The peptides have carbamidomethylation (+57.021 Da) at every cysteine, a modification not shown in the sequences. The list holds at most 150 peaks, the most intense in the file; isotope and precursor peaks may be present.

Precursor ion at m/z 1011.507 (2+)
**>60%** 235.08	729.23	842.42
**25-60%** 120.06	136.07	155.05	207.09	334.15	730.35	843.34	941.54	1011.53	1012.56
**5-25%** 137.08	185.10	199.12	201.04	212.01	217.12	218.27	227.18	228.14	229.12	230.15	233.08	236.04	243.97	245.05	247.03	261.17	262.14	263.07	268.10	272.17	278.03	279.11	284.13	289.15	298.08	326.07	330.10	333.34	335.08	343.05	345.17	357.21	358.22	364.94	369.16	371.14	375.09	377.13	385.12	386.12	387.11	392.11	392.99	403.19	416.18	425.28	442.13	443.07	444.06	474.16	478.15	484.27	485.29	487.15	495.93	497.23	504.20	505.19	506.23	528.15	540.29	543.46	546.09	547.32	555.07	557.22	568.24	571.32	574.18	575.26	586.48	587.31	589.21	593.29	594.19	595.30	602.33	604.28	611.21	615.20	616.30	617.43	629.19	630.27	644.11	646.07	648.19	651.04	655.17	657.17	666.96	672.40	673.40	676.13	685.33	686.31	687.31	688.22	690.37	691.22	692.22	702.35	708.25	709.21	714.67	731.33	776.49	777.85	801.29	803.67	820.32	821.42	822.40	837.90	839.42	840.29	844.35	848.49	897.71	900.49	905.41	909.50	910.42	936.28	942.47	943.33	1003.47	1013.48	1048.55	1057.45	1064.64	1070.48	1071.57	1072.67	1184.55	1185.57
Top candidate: SFVYNNLNEVLGGMDTIK(+8.01)
ID confidence: near certain
Elemental formula: C83[13C]6H140N20[15N]2O29S
Calculated monoisotopic mass: 2021.0019 Da
Cleavages seen: 15 of 17
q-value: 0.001
Protein: Oligomycin resistance ATP-dependent permease YOR1 (YOR1, P53049)
Species: Saccharomyces cerevisiae
Neutral mass: 2020.999 Da
Order not fixed by the main ion series: S1-F2, N6-L7
What each peak is: 120.06 [immonium F], 136.07 [immonium Y], 155.05 [y1], 207.09 [a2], 235.08 [b2], 268.10 [y2], 334.15 [b3], 369.16 [y3], 484.27 [y4], 497.23 [b4], 611.21 [b5], 615.20 [y5], 672.40 [y6], 708.25 [b6-NH3], 729.23 [y7], 730.35 [y7 13C], 820.32 [b7-H2O], 821.42 [b7-NH3], 842.42 [y8], 843.34 [y8 13C], 941.54 [y9], 942.47 [y9 13C], 1070.48 [y10], 1071.57 [y10 13C], 1184.55 [y11], 1185.57 [y11 13C]

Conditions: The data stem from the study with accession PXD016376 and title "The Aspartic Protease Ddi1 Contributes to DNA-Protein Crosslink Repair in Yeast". The sample was taken from Saccharomyces cerevisiae. The sample: material: chromatin fraction. Proteolytic enzyme: trypsin. Measured on Orbitrap Fusion (HCD). Fragments were measured at unit resolution, so match them within 0.5 m/z.